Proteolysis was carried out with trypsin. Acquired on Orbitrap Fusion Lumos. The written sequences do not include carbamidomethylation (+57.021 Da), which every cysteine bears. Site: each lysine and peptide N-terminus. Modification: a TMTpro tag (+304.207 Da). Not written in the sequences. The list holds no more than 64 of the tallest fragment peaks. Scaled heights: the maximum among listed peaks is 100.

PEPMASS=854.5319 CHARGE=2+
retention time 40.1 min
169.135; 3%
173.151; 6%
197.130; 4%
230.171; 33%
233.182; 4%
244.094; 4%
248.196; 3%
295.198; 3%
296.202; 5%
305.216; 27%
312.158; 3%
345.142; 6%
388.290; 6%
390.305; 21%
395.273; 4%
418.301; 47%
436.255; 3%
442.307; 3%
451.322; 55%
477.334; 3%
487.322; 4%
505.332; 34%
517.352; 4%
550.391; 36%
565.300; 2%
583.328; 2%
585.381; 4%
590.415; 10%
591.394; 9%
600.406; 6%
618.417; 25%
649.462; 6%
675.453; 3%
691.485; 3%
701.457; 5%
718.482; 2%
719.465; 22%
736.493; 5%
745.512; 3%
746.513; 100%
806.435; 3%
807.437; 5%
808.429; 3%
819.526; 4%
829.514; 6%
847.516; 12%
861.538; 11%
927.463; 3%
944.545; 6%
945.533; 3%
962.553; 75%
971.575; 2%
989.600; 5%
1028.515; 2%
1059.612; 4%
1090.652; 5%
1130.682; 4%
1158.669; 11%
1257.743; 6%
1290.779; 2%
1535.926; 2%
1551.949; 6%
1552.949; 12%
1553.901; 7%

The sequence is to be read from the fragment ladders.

Precursor: m/z 854.5319; charge: 2+; neutral mass: 1707.049 Da.

y ladder, starting at 19.018 for water plus a proton, read from the C-terminus:
y1 451.322: +432.304 = K(+304.21)
y2 550.391: +99.069 = V
y3 649.462: +99.071 = V
y4 746.513: +97.051 = P
y5 861.538: +115.025 = D
y6 989.600: +128.062 = Q
y7 1090.652: +101.052 = T
y9 1290.779: +200.127 = a gap, perhaps L/I + S, or T + V
End of the y ladder to MH+: 417.28 = L/I with the terminal +304.21

The b series is read from the N-terminus and starts from a proton (1.007):
b1 418.301: +417.294 = L/I with the terminal +304.21
b2 505.332: +87.031 = S
b3 618.417: +113.085 = L/I
b4 719.465: +101.048 = T
b5 847.516: +128.051 = Q
b6 962.553: +115.037 = D
b7 1059.612: +97.059 = P
b8 1158.669: +99.057 = V
b9 1257.743: +99.074 = V
Beyond the last b ion, up to the whole peptide (MH+, less water): 432.30 = K(+304.21)

The assignment is LSLTQDPVVK, and calculation gives its mass as 1707.043 Da. The steps do not tell L from I, so the letters chosen there are not shown by the ladders.

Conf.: 99%
Ion assignments: 169.135 is internal PV-28, 197.130 is internal PV, 244.094 is internal QD, 305.216 is whole tag, 312.158 is internal DPV, 345.142 is internal TQD, 390.305 is a1, 418.301 is b1, 451.322 is y1, 477.334 is a2, 487.322 is b2-18, 505.332 is b2, 550.391 is y2, 600.406 is b3-18, 618.417 is b3, 649.462 is y3, 701.457 is b4-18, 719.465 is b4, 746.513 is y4, 819.526 is a5, 829.514 is b5-18, 847.516 is b5, 861.538 is y5, 944.545 is b6-18, 945.533 is b6-17, 962.553 is b6, 989.600 is y6, 1059.612 is b7, 1090.652 is y7, 1130.682 is a8, 1158.669 is b8, 1257.743 is b9, 1290.779 is y9